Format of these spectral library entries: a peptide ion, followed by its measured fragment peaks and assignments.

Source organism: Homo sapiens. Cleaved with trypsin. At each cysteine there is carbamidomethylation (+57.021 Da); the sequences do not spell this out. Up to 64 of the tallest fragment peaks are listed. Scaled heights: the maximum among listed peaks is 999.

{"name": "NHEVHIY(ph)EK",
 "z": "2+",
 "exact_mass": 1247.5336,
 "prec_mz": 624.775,
 "masses": [1588.277, 1134.506, 1120.436, 1102.425, 1085.412, 1000.135, 997.457, 997.440, 997.426, 980.424, 974.405, 973.385, 901.480, 899.193, 869.862, 869.417, 868.392, 823.356, 769.343, 769.329, 769.313, 730.485, 730.371, 729.765, 723.314, 722.292, 680.697, 651.247, 632.271, 628.196, 617.277, 616.259, 615.763, 607.742, 598.248, 586.908, 584.820, 584.789, 573.276, 572.741, 567.759, 567.748, 558.750, 554.308, 552.757, 551.729, 546.265, 537.721, 535.315, 534.326, 521.320, 520.980, 520.182, 508.701, 507.128, 487.698, 480.246, 475.250, 382.158, 363.153, 345.090, 258.568, 252.103, 235.082],
 "heights": [30, 74, 30, 114, 102, 38, 73, 185, 66, 53, 92, 130, 86, 30, 76, 74, 157, 56, 158, 534, 115, 139, 228, 58, 130, 130, 31, 67, 71, 68, 180, 999, 488, 50, 132, 35, 49, 141, 195, 543, 451, 203, 189, 106, 158, 186, 100, 193, 103, 35, 31, 34, 130, 107, 42, 211, 151, 100, 89, 114, 162, 34, 184, 108],
 "ion": ["", "y8", "", "b8", "b8-NH3", "", "", "y7", "", "y7-NH3", "", "b7", "", "", "", "", "y6", "", "", "y5", "", "", "b6", "", "", "", "", "", "y4", "", "b5", "p-NH3++", "p-H2O++", "", "", "", "", "", "", "", "", "y8++", "y8-H2O++", "", "", "b8++", "", "", "", "", "", "", "", "", "", "", "", "", "", "", "", "", "", "b2-NH3"]}
How sure: almost certain